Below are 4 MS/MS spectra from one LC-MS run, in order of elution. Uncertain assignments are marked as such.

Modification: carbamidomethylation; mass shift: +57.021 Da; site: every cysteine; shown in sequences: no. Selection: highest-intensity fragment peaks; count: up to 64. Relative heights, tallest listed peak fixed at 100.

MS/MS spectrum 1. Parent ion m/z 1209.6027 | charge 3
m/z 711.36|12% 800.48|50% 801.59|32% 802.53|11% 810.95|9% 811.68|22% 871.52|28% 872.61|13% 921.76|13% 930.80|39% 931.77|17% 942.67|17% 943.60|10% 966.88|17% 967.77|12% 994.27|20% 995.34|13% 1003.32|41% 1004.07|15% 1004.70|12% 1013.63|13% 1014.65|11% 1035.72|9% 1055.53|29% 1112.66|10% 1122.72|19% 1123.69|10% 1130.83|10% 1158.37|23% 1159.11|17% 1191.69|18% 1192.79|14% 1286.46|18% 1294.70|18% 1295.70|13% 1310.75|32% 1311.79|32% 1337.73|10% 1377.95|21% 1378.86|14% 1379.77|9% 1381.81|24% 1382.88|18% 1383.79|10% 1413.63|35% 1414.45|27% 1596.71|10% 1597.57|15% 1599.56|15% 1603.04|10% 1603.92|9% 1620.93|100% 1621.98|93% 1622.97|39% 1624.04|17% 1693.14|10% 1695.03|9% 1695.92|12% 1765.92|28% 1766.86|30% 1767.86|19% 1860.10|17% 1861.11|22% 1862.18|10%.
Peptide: N[+0.9840]WKPEAEEAPAAAAEEAPAAPAAATPVAAAPVAVSGDR with an M+1 precursor
Conf.: tentative, 55%
Competing matches: NWKPEAEEAPAAAAEEAPAAPAAATPVAAAPVAVSGDR with an M+2 precursor [speculative, 35%]
Deamidation and a 13C precursor both add about 1 Da.
Annotated peaks under the best match: y8 800.48, y8 isotope 801.59, y18++ 810.95, y9 871.52, y9 isotope 872.61, y21++ 930.80, y10 942.67, y10 isotope 943.60, b20++ 1003.32, y11 1013.63, y12 1112.66, y25++ 1130.83, y13-H2O 1191.69, y13-H2O isotope 1192.79, y14 1310.75, y14 isotope 1311.79, y15 1381.81, y15 isotope 1382.88, b30++ 1413.63, b34++ 1596.71, y18 1620.93, y18 isotope 1621.98, b16 1695.92, y21 1860.10, y21 isotope 1861.11

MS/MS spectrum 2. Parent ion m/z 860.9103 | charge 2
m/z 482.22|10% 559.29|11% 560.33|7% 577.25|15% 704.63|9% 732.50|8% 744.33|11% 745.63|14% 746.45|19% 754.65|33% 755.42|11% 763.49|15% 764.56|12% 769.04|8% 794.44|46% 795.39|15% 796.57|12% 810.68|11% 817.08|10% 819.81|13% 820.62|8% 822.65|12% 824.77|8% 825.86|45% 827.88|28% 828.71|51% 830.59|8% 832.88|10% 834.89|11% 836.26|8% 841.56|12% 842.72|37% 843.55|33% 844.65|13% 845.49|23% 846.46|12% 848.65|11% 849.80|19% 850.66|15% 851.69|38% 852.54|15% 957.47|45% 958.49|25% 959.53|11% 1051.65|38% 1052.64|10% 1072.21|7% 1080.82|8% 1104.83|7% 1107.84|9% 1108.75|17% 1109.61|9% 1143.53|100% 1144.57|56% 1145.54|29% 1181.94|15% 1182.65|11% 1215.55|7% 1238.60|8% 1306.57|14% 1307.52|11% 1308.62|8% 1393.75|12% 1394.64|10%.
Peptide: VLNSYWVNM[+15.9949]DSTFK with an M+1 precursor
Conf.: firm, 99%
Annotated peaks: y4 482.22, b5-H2O 559.29, b5 577.25, y6 744.33, b6-NH3 746.45, y12++ 754.65, b6 763.49, b7-NH3 845.49, b7-NH3 isotope 846.46, precursor-H2O++ 851.69, y8 957.47, y9 1143.53, y9 isotope 1144.57, b10 1238.60, y10 1306.57, y11 1393.75, y11 isotope 1394.64

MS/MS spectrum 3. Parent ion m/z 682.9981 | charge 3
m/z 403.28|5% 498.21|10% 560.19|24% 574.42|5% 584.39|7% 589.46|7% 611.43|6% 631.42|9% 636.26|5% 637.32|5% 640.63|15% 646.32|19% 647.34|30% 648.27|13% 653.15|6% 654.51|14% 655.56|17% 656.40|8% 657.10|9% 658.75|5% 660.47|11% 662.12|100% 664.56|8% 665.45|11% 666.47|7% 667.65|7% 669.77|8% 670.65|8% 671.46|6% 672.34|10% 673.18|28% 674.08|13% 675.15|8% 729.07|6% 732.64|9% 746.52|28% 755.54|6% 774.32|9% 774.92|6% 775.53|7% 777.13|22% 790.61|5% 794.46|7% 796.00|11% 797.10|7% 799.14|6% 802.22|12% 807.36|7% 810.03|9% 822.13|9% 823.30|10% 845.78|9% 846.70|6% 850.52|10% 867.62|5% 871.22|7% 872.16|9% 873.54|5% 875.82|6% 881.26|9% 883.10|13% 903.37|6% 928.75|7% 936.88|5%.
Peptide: AAAAAAAPAAEAEEGFGWVER with an M+2 precursor
Conf.: good, 90%
Annotated peaks: y3 403.28, b7 498.21, y5 646.32, y14++ 774.32, y15++ 810.03, b18++ 822.13, y16++ 845.78, y7 850.52, y17++ 881.26

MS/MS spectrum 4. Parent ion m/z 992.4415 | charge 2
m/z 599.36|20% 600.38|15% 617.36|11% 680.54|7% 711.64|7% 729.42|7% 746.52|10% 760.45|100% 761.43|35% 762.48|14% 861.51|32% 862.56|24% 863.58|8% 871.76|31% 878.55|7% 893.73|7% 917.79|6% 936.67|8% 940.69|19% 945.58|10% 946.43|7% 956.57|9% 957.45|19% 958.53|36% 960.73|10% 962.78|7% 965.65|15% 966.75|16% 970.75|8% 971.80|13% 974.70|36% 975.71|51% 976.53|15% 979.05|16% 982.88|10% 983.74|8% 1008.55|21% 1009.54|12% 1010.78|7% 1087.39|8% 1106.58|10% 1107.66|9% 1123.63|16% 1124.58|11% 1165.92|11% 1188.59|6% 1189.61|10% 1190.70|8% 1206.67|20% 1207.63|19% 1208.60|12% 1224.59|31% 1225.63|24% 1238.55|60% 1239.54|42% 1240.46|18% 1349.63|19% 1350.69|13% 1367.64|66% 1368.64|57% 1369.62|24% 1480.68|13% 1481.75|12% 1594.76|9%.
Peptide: ELFNIEN[+0.9840]DFTPEEEEK
Conf.: fair, 70%
Annotated peaks: b5-H2O 599.36, b5 617.36, b6-NH3 729.42, b6 746.52, y6 760.45, y6 isotope 761.43, y7 or b7 861.51, y14++ 871.76, b8-H2O 958.53, b8 976.53, y8 1008.55, y8 isotope 1009.54, b9-NH3 or y9-NH3 1106.58, b9 or y9 1123.63, b10-H2O 1206.67, b10 1224.59, b10 isotope 1225.63, y10 1238.55, y10 isotope 1239.54, y11-H2O 1349.63, y11-H2O isotope 1350.69, y11 1367.64, y11 isotope 1368.64, y12 1480.68, y12 isotope 1481.75, y13 1594.76

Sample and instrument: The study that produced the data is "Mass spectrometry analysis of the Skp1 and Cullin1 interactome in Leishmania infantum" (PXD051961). Taxon: Leishmania infantum. The sample: material: promastigote cells; genotype: 3xmyc-mCherry::CUL1 tagged; treatment: anti-myc pull-down, bait CUL1; extract: anti-myc immunoprecipitate, on-bead tryptic digest. Cleavage enzyme: trypsin. Mass spectrometer: LTQ Orbitrap Velos. Fragmentation method: CID. Low-resolution MS/MS; allow 0.5 m/z on fragment masses.